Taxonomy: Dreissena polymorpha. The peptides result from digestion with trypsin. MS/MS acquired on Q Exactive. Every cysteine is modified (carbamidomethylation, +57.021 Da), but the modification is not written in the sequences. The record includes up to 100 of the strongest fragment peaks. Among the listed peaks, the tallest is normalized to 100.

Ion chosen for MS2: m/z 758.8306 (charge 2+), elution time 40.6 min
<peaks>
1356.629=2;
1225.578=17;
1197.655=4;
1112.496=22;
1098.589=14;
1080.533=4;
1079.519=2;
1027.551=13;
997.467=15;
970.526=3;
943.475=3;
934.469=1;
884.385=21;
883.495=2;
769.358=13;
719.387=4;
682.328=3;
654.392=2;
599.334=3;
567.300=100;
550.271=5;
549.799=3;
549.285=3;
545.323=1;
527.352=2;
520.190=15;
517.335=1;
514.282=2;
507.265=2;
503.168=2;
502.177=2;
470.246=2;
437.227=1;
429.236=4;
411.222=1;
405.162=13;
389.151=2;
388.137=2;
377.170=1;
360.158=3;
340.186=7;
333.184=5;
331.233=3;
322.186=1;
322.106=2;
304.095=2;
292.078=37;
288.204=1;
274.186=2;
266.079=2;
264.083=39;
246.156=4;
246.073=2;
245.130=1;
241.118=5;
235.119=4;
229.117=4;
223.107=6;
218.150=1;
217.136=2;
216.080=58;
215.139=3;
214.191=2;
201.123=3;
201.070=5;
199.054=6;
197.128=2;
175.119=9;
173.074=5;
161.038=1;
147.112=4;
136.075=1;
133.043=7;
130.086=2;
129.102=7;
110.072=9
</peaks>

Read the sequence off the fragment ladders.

Charge 2+ and m/z 758.8306 put the neutral mass of the precursor at 1515.647 Da.

Series: y; read from: C-terminus; start: water plus a proton (19.018):
y1 175.119: +156.101 = R
y2 246.156: +71.037 = A
y4 470.246: +224.090 = a gap that fits H + S (order open)
y5 567.300: +97.054 = P
y6 682.328: +115.028 = D
y7 769.358: +87.030 = S
y8 884.385: +115.027 = D
y9 997.467: +113.082 = L/I
y10 1112.496: +115.029 = D
y11 1225.578: +113.082 = L/I
y12 1356.629: +131.051 = M
MH+ - last y ion: 160.02 = C(+57.02)

b ladder (N-terminus first), start = proton (1.007):
b2 292.078: +291.071 = a gap that fits C(+57.02) + M (order open)
b3 405.162: +113.084 = L/I
b4 520.190: +115.028 = D

These singly charged ions give only part of the sequence: CMLDLDSDP[224.090 Da]AR. L is written for L/I.

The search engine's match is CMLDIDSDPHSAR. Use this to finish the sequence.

224.090 Da is HS, whose residues add up to 224.091.
Whole peptide: calculated 1515.645 Da, measured 1515.647.

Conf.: 0.99
Peak identities:
y1	175.119
y2	246.156
y4	470.246
y5	567.300
y6	682.328
y7	769.358
y8	884.385
y9	997.467
y10	1112.496
y11	1225.578
y12	1356.629
b2	292.078
b3	405.162
b4	520.190
y5-H2O	549.285
y5-NH3	550.271
b4-H2O	502.177
a1	133.043
a2	264.083
a3	377.170
int. LD-CO	201.123
int. ML-CO	217.136
int. LD	229.117
int. PH	235.119
int. ML	245.130
int. MLD	360.158
Imm-H	110.072